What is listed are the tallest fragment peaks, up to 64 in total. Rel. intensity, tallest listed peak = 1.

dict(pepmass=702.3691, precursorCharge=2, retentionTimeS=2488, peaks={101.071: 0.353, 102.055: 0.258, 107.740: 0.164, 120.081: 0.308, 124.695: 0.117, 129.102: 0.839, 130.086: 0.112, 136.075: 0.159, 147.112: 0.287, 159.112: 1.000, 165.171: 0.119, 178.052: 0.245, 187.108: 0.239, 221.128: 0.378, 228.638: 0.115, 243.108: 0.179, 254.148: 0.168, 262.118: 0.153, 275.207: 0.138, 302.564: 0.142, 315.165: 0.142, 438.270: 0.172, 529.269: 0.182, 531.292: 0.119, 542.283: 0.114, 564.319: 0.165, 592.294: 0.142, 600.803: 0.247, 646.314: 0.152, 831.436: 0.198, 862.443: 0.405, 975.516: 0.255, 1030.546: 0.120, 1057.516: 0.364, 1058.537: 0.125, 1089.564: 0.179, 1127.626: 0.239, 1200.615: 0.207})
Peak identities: Imm-Q at 101.071; Imm-F at 120.081; y1-H2O at 129.102; y1-NH3 at 130.086; Imm-Y at 136.075; y1 at 147.112; a2 at 159.112; b2 at 187.108; internal-QN at 243.108; internal-FN at 262.118; y2 at 275.207; b3 at 315.165; y3 at 438.270; y9-NH3^2 at 600.803; y6 at 862.443; y7 at 975.516; y8 at 1089.564
Peptide candidates:
1. SVQNIFNYYKK (confidence 0.99)
Modified residues: none | Molecular formula: C66H98N16O18 | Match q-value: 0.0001 | Protein match: Transaldolase (ASPBRDRAFT_175619, A0A1L9ULK4) | Location: 206-216

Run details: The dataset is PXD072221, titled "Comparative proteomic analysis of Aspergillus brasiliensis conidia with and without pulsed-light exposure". The sample derives from Aspergillus brasiliensis CBS 101740. Sample details: strain: CBS 101740; material: conidia; treatment: pulsed light; dose: 1.24 J/cm2. The peptides come from proteins digested with trypsin. The mass spectrometer was Q Exactive HF.